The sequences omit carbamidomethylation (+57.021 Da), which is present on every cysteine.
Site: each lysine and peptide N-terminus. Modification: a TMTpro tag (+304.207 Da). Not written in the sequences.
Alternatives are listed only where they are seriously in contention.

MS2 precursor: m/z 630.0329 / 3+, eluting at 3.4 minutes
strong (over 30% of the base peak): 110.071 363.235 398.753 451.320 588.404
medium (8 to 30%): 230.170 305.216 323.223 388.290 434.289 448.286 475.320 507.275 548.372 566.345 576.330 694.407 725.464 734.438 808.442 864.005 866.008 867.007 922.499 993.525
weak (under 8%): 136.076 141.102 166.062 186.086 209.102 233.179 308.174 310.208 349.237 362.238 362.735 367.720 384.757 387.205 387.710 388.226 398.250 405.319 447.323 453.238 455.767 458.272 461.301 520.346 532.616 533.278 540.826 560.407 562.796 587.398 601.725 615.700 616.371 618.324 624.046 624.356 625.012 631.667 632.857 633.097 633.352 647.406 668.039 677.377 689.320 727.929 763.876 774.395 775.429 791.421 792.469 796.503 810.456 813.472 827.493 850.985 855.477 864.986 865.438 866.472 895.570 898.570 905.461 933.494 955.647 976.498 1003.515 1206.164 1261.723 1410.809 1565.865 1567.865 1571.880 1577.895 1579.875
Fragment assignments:
  451.320 y1 +K
  566.345 y2 +D
  694.407 y3 +Q
  808.442 y4 +N
  922.499 y5 +N
  993.525 y6 +A
  362.238 b1 +G
  475.320 b2 +L
  588.404 b3 +I
  725.464 b4 +H
  363.235 b4^2
  796.503 b5 +A
  398.753 b5^2
  895.570 b6 +V
  448.286 b6^2
  540.826 b8^2 +AN
  434.289 y1-NH3
  677.377 y3-NH3
  791.421 y4-NH3
  905.461 y5-NH3
  453.238 y5-NH3^2
  976.498 y6-NH3
  447.323 a2
  560.407 a3
  624.356 p-NH3^3
  186.086 internal AN
  209.102 internal HA
  308.174 internal HAV
  110.071 H immonium
  305.216 cleaved tag
Leading candidate: GLIHAVANNQDK, 0.99
Modified residues: only the fixed ones
Molecular formula: C70[13C]14H140N20[15N]4O24
Precursor error: -2.9 ppm
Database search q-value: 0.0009
From protein: Ubiquitin carboxyl-terminal hydrolase isozyme L1 (UCHL1, P09936)
Location: 94-105
Organism: Homo sapiens
Specificity: one end was not made by the enzyme
Stretches of unproven order: none

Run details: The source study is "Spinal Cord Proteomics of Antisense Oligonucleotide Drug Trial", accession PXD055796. The analysed material came from Homo sapiens. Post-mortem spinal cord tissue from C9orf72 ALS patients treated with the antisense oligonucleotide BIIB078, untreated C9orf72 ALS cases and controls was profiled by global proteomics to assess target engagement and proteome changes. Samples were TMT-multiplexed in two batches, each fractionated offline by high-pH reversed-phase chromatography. Protease: trypsin. Instrument: Orbitrap Astral, HCD.